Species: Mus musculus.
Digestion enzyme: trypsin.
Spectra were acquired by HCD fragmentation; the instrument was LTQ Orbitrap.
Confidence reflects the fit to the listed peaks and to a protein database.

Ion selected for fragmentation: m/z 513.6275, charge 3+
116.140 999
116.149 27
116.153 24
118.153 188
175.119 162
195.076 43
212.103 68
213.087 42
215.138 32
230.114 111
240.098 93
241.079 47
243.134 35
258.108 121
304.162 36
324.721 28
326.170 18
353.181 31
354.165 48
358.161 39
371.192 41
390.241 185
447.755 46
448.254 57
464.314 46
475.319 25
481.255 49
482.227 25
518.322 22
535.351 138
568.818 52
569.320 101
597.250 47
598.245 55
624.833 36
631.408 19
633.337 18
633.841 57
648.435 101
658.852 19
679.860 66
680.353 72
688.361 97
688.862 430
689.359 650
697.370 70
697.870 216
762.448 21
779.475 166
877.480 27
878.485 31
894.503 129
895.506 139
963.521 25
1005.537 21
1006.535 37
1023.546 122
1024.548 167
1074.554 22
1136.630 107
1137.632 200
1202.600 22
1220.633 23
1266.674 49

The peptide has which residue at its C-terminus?
Arginine [R].

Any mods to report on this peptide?
Yes. On the peptide: a deuterated dimethyl label on the N-terminus and a deuterated dimethyl label on K10.

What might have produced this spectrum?
(me2+4)-IQELEDMLAK(me2+4)ER (strong)

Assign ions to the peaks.
689.359 y11-NH3 2+ 13C | 688.862 y11-NH3 2+ | 118.153 a1 | 390.241 y6 2+ | 779.475 y6 | 175.119 y1 | 895.506 y7 13C | 535.351 y4 | 894.503 y7 | 1023.546 y8 | 1136.630 y9 | 648.435 y5 | 688.361 y11-H2O 2+ | 697.370 y11 2+ | 568.818 y9 2+ | 447.755 y7 2+ | 464.314 y3 | 371.192 int QEL | 358.161 int LED | 304.162 y2 | 624.833 y10-NH3 2+ | 353.181 int QEL-H2O | 324.721 y5 2+ | 877.480 y7-NH3 | 518.322 y4-NH3 | 762.448 y6-NH3 | 1005.537 y8-H2O | 631.408 y5-NH3 | 633.337 y10 2+

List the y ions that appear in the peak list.
y1, y2, y3, y4, y5, y6, y7, y8, y9, y10 and y11.